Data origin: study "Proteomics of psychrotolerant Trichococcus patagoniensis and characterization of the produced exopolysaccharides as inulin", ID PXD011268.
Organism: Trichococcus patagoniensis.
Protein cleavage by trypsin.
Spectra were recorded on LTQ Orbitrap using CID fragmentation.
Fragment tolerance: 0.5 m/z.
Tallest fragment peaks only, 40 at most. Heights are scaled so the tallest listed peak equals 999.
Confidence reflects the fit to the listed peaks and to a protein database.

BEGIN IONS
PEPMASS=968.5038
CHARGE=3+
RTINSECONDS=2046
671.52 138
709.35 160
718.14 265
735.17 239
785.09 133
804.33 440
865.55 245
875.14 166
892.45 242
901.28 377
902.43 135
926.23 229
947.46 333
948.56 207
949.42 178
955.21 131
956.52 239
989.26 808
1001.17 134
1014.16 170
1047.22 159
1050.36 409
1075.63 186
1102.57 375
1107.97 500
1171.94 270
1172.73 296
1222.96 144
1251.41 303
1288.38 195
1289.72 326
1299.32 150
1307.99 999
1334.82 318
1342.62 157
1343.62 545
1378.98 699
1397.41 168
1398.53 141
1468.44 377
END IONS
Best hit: ADLAGKVVATQQGSAAFDAINADETGIAAK (firm, 99%)
Monoisotopic mass: 2902.4672 Da; Precursor mass error: +7.7 ppm; Bonds covered: 17 of 29; From protein: Amino acid ABC transporter substrate-binding protein (PAAT family) (C8U37_101157, A0A2T5IR72); Taxon: Trichococcus patagoniensis; Precursor neutral mass: 2902.490 Da
Peak identities: b27++ = 1307.99; y10 = 989.26; b29++ = 1378.98; b28++ = 1343.62; b23++ = 1107.97; y8 = 804.33; b22++ = 1050.36; b16 = 1468.44; b19++ = 901.28; y11 = 1102.57; b26++ = 1251.41; b24++ = 1172.73; y14++ = 718.14; b18++ = 865.55; b19-H2O++ = 892.45; b16++ = 735.17; b10 = 926.23; y13 = 1288.38; y22++ = 1075.63; b15 = 1397.41; y9 = 875.14; b25++ = 1222.96; b15 iso1 = 1398.53